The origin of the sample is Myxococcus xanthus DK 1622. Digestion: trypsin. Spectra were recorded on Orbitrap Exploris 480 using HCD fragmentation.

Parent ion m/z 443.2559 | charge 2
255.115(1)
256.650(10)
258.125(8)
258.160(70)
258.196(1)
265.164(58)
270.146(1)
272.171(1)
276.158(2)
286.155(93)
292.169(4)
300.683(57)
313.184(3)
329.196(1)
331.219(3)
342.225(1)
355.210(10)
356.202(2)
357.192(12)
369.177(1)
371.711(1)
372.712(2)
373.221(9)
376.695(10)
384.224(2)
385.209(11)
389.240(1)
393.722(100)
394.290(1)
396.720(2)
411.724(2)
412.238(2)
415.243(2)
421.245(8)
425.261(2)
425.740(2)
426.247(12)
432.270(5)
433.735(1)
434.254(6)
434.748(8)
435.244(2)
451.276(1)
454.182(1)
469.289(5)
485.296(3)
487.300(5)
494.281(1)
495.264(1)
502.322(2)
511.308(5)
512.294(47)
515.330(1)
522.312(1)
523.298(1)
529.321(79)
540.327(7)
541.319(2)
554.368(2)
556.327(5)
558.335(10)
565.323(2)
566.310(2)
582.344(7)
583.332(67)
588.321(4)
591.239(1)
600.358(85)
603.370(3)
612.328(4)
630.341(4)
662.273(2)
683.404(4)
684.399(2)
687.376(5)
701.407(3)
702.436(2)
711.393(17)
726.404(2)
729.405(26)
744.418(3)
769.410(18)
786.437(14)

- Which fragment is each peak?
  331.219 -> y2, 432.270 -> y3, 529.321 -> y4, 265.164 -> y4^2, 600.358 -> y5, 300.683 -> y5^2, 786.437 -> y6, 393.722 -> y6^2, 286.155 -> b2, 357.192 -> b3, 711.393 -> b6, 356.202 -> b6^2, 415.243 -> y3-17, 511.308 -> y4-18, 512.294 -> y4-17, 256.650 -> y4-17^2, 582.344 -> y5-18, 583.332 -> y5-17, 292.169 -> y5-17^2, 769.410 -> y6-17, 385.209 -> y6-17^2, 258.160 -> a2, 329.196 -> a3, 683.404 -> a6, 434.254 -> precursor-18^2, 434.748 -> precursor-17^2, 258.125 -> int. WA, 270.146 -> int. APT, 355.210 -> int. PTR, 426.247 -> int. APTR

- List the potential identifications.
  VWAPTRR
Assignment confidence: 0.99

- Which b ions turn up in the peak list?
  b2, b3 and b6.

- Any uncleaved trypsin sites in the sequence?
  1: after R6.

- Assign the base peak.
  mz=393.722; ion=y6^2; description=the last 6 residues (WAPTRR), charge 2+